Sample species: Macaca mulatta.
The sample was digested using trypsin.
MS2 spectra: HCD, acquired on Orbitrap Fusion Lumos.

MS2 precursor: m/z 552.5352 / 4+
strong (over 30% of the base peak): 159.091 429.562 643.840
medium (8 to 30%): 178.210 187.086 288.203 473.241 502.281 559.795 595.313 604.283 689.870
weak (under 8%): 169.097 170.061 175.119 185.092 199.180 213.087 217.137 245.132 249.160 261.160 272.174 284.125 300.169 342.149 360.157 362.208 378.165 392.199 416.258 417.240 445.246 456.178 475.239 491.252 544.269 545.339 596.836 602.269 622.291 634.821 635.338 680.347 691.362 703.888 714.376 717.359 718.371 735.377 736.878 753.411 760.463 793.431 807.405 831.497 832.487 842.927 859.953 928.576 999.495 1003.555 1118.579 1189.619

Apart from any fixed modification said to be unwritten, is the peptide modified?
None.

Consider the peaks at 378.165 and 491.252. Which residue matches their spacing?
The gap comes to 113.087. The residue that fits is leucine or isoleucine (L/I), residue mass 113.084.

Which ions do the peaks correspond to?
- y(1), 175.119
- y(2), 288.203
- y(3), 417.240
- y(4), 545.339
- y(6), 760.463
- y(7), 831.497
- y(7)^2, 416.258
- y(9), 1003.555
- y(9)^2, 502.281
- y(10), 1118.579
- y(10)^2, 559.795
- y(11), 1189.619
- y(11)^2, 595.313
- y(12)^2, 643.840
- y(12)^3, 429.562
- y(13)^2, 736.878
- y(14)^2, 793.431
- b(3), 378.165
- b(4), 491.252
- b(5), 622.291
- b(6), 735.377
- b(2)-18, 213.087
- b(3)-18, 360.157
- b(4)-18, 473.241
- b(5)-18, 604.283
- b(6)-18, 717.359
- int(PA), 169.097
- int(LM-28), 217.137
- int(LM), 245.132
- int(FL), 261.160
- int(LW-28), 272.174
- int(PAD), 284.125
- int(LW), 300.169
- int(TFL), 362.208
- int(FLM), 392.199
- W immonium, 159.091

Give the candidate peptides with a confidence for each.
1) ETFLMLWPADGDASKKELR | high